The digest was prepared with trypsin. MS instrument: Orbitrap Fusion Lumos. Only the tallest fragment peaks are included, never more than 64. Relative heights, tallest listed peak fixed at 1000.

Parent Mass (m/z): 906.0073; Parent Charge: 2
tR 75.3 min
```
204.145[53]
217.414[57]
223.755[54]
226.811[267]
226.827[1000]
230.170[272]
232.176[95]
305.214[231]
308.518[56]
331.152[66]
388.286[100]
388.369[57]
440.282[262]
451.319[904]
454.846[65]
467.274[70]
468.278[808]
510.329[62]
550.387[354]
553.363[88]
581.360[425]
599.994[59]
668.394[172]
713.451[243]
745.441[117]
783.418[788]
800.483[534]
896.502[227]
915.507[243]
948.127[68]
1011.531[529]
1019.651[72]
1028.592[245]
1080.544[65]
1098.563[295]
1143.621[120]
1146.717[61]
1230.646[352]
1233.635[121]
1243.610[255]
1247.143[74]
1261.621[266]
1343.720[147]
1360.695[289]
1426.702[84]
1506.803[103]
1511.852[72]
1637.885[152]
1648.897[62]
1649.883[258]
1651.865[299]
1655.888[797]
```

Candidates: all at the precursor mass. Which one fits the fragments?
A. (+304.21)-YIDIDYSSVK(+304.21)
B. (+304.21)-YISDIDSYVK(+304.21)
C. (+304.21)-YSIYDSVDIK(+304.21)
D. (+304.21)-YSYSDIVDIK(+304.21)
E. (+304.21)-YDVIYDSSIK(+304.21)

Answer: B

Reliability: 0.99
Assignments:
- whole tag, 305.214
- a1, 440.282
- y1, 451.319
- b1, 468.278
- y2, 550.387
- a2, 553.363
- b2, 581.360
- b3, 668.394
- y3, 713.451
- b4, 783.418
- y4, 800.483
- b5, 896.502
- y5, 915.507
- b6, 1011.531
- y6, 1028.592
- b7-H2O, 1080.544
- b7, 1098.563
- y7, 1143.621
- y8, 1230.646
- a8, 1233.635
- b8-H2O, 1243.610
- b8, 1261.621
- b9, 1360.695